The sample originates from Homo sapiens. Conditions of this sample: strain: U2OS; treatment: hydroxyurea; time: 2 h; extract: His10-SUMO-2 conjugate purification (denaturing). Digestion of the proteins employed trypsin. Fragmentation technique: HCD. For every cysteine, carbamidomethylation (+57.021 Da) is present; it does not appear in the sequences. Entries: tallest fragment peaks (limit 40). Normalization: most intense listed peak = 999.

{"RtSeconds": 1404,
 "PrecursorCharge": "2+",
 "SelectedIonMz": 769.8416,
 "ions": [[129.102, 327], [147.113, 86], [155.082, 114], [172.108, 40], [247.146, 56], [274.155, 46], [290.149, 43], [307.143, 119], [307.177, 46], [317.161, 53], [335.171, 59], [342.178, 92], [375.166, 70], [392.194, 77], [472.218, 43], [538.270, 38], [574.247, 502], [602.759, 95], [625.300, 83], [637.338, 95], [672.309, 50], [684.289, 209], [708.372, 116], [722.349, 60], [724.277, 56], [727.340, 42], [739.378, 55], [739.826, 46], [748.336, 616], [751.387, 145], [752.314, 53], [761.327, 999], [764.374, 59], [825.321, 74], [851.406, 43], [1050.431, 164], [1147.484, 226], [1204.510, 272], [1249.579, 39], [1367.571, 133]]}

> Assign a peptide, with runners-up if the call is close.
{"(carb)-KYGPPQTCEQCK": "99%"}

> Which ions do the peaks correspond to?
129.10: y1-H2O
147.11: y1
155.08: int GP
172.11: b1
307.14: y2
307.18: a2
317.16: b2-H2O
335.17: b2
375.17: b3-NH3
392.19: b3
472.22: b4-NH3
574.25: y9 2+
602.76: y10 2+
684.29: y11 2+
724.28: y5
761.33: p-NH3 2+
825.32: y6
1050.43: y8
1147.48: y9
1204.51: y10
1367.57: y11

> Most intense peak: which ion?
Peak m/z 761.327 -> p-NH3 2+: the whole peptide after loss of ammonia.

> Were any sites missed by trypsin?
The missed-cleavage count is 1, with no cut after K1.

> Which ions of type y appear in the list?
y1, y2, y5, y6, y8, y9, y10 and y11.